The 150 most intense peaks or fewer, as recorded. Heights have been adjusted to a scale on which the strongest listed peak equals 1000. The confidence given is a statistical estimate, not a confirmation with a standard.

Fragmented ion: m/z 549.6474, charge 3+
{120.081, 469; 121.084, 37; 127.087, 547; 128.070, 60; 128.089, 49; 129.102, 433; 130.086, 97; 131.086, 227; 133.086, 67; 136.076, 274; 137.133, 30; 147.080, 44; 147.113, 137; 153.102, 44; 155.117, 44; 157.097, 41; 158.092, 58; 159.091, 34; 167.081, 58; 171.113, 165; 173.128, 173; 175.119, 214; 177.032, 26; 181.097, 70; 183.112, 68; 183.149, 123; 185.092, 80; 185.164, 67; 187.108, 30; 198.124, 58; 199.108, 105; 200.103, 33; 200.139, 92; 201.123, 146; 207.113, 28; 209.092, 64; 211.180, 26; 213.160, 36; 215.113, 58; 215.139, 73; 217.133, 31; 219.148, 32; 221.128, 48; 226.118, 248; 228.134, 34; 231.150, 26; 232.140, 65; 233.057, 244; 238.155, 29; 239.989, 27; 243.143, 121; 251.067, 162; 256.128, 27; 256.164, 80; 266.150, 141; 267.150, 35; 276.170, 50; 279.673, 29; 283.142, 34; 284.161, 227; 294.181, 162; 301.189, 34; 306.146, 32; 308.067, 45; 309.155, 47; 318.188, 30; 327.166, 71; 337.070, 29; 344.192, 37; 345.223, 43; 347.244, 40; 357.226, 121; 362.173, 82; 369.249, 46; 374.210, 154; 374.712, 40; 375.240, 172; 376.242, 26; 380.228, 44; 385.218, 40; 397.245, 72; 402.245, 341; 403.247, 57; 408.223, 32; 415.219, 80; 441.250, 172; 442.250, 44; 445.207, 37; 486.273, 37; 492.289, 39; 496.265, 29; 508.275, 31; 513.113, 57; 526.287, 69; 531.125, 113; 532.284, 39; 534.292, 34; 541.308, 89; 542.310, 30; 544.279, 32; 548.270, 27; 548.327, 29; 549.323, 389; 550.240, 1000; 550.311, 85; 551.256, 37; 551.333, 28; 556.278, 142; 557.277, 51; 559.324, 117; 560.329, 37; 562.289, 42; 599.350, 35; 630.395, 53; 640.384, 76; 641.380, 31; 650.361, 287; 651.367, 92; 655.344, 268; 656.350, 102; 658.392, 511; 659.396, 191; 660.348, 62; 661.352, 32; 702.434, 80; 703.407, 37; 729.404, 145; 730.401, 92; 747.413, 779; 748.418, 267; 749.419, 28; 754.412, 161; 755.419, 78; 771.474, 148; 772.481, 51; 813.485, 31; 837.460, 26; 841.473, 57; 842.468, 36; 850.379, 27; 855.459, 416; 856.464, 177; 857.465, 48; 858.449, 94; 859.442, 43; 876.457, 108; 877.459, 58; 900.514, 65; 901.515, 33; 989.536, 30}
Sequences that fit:
- KFVPSVIEPTFGLGR - firm
Mods: none | Molecular formula: C78H123N19O20 | Theoretical neutral mass: 1645.9192 Da | Error: +0.7 ppm | Bond coverage: 11 of 14 | Protein: Glycine--tRNA ligase (PTSG_06128, F2UC11) | Organism: Salpingoeca rosetta | Residues whose order the peaks leave open: K1-F2, P4-S5, T10-F11
Marked peaks:
mz,ion
747.413,y7
658.392,b6
120.081,Imm-F
402.245,y4
650.361,y6
748.418,y7 13C
284.161,internal-VPS
175.119,y1
659.396,b6 13C
375.240,b3
374.210,y7^2
771.474,b7
729.404,y7-H2O
266.150,internal-VPS-H2O
357.226,b3-H2O
559.324,b5
876.457,y8
858.449,y8-H2O
730.401,y7-H2O 13C
651.367,y6 13C
541.308,b5-H2O
640.384,b6-H2O
397.245,internal-PSVI
526.287,internal-PSVIE
232.140,y2
900.514,b8
215.113,y2-NH3
877.459,y8 13C
158.092,y1-NH3
403.247,y4 13C
630.395,a6
772.481,b7 13C
276.170,b2
345.223,y3
385.218,y4-NH3
374.712,y7^2 13C
347.244,a3
532.284,y5-NH3
121.084,Imm-F 13C
486.273,y9-H2O^2
560.329,b5 13C
228.134,b4-NH3^2
901.515,b8 13C
306.146,internal-TFG
542.310,b5-H2O 13C
989.536,y9
749.419,y7 13C2
376.242,b3 13C

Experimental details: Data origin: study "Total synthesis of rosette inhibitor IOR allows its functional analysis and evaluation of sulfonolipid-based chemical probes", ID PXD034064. The protein sample was treated with trypsin for digestion.